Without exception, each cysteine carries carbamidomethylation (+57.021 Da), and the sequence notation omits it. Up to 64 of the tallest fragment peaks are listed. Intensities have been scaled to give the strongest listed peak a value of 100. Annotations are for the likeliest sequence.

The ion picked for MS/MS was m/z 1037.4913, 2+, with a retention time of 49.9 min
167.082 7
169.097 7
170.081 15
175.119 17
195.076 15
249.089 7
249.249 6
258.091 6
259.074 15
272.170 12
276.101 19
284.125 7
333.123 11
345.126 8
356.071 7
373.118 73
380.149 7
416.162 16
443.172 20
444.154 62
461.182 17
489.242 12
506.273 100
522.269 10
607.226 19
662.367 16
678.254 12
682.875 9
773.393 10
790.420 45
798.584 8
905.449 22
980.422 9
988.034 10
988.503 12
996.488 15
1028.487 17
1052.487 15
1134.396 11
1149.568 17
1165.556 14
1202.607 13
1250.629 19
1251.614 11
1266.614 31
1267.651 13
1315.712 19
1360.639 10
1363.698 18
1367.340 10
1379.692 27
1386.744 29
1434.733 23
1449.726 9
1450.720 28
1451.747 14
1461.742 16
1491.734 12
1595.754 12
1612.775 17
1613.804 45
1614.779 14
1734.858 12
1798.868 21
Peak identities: y1+ +R 175.119, y4+ +PFS 506.273, y6+ +GV 662.367, y7+ +Q 790.420, y8+ +D 905.449, y9+ +M(ox) 1052.487, y10+ +L 1165.556, y11+ +T 1266.614, y12+ +L 1379.692, y13+ +A 1450.720, y14+ +Y 1613.804, y16+ +NA 1798.868, b2+ +QM(ox) 276.101, b4+ +NA 461.182, y4-NH3+ 489.242, y7-NH3+ 773.393, y13-CH4SO+ 1386.744, b2-H2O+ 258.091, b2-NH3+ 259.074, b3-NH3+ 373.118, b4-H2O+ 443.172, b4-NH3+ 444.154, b5-NH3+ 607.226, b6-NH3+ 678.254, prec-H2O++ 1028.487, M(ox)NA internal 333.123
First choice: QM(ox)NAYALTLM(ox)DQGVPFSR
ID confidence: confident
Competing matches: n/a
Monoisotopic mass: 2072.9659 Da; Cleavages seen: 12 of 17; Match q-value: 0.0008; Protein: Acyl-CoA dehydrogenase, C-terminal domain protein (HMP0721_1528, E6MHP3); Position in protein: 296-313; Species: Pseudoramibacter alactolyticus

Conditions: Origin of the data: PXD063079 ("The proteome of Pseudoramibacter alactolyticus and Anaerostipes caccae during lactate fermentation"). Organisms in this study: Anaerostipes caccae and Pseudoramibacter alactolyticus. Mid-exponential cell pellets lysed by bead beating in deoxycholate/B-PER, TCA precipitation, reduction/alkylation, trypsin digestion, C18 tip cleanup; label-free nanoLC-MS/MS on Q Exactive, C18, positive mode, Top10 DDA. Sample conditions: material: cells; time: mid-exponential phase. Proteins were subjected to digestion with trypsin. Fragmentation by HCD; spectra measured on Q Exactive.